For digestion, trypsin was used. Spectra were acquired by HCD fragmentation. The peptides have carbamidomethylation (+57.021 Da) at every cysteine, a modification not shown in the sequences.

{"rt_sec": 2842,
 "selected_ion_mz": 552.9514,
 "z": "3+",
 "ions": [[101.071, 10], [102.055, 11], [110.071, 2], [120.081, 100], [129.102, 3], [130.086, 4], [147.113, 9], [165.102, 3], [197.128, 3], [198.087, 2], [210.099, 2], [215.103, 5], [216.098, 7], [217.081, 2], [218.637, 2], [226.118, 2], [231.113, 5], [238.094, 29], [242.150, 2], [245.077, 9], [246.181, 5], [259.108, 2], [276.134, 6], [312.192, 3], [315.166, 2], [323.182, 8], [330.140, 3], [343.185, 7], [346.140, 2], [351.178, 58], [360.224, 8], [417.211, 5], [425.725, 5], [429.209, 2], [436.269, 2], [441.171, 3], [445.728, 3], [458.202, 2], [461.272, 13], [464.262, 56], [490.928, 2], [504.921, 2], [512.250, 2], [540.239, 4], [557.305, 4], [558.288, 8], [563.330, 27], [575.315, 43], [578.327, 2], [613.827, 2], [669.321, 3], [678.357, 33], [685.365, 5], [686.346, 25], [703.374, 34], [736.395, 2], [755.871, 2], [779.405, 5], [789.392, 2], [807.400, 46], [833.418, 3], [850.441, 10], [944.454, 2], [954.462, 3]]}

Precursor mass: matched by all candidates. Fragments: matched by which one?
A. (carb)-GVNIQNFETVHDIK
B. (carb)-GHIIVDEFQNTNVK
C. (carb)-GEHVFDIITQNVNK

B - (carb)-GHIIVDEFQNTNVK. b and y ion matches: 3 for A, 16 for B and 5 for C.

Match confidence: 99%
Annotation:
- immonium Q, 101.071
- immonium E, 102.055
- immonium H, 110.071
- immonium F, 120.081
- y1-H2O, 129.102
- y1-NH3, 130.086
- y1, 147.113
- internal NT-H2O, 198.087
- a2, 210.099
- internal VD, 215.103
- internal NT, 216.098
- internal DE-CO, 217.081
- b2, 238.094
- internal DE, 245.077
- y2, 246.181
- internal FQ, 276.134
- internal TNV, 315.166
- a3, 323.182
- internal NTN, 330.140
- y6-H2O^2, 343.185
- b3, 351.178
- y3, 360.224
- y7-NH3^2, 417.211
- y7^2, 425.725
- internal NTNV, 429.209
- a4, 436.269
- internal QNTN, 458.202
- y4, 461.272
- b4, 464.262
- y5-H2O, 557.305
- y5-NH3, 558.288
- b5, 563.330
- y5, 575.315
- b6, 678.357
- y6-H2O, 685.365
- y6-NH3, 686.346
- y6, 703.374
- b13^2, 755.871
- a7, 779.405
- b7-H2O, 789.392
- b7, 807.400
- y7-NH3, 833.418
- y7, 850.441
- b8, 954.462